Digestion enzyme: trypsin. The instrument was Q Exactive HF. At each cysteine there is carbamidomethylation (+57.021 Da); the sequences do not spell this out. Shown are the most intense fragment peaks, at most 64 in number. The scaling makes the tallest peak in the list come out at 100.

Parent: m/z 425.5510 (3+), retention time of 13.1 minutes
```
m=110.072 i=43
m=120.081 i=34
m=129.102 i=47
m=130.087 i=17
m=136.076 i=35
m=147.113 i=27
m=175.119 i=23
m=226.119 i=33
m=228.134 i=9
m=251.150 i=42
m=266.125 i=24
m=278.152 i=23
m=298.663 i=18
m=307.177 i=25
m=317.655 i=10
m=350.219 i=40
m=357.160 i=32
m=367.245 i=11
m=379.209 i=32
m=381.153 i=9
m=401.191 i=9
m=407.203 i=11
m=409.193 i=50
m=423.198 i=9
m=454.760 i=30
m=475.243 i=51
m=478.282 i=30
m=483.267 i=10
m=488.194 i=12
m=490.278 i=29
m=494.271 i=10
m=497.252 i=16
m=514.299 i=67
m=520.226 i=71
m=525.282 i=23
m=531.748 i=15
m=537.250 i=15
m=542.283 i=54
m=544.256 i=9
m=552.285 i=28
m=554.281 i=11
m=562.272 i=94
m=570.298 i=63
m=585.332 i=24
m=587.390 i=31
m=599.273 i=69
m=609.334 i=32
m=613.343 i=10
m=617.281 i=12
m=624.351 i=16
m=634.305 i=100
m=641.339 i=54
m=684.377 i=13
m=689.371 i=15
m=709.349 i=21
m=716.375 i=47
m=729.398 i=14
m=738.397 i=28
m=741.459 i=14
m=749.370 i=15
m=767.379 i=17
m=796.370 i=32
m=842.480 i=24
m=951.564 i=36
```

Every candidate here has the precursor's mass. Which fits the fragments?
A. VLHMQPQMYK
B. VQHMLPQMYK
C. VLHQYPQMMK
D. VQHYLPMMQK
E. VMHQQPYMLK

VLHQYPQMMK, listed as C. Per candidate, the matched b and y ions number 3 for A, 2 for B, 11 for C, 7 for D and 1 for E.

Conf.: 99%
Ions assigned:
y5	634.305
y4-NH3	520.226
b5	641.339
y3	409.193
y1-H2O	129.102
imm(H)	110.072
b3	350.219
imm(Y)	136.076
internal-PQM	357.160
internal-LHQ	379.209
b4	478.282
b6	738.397
y1	147.113
y2	278.152
y1-NH3	130.087
y8 2+	531.748
y4	537.250
y5-NH3	617.281
y5 2+	317.655
a5	613.343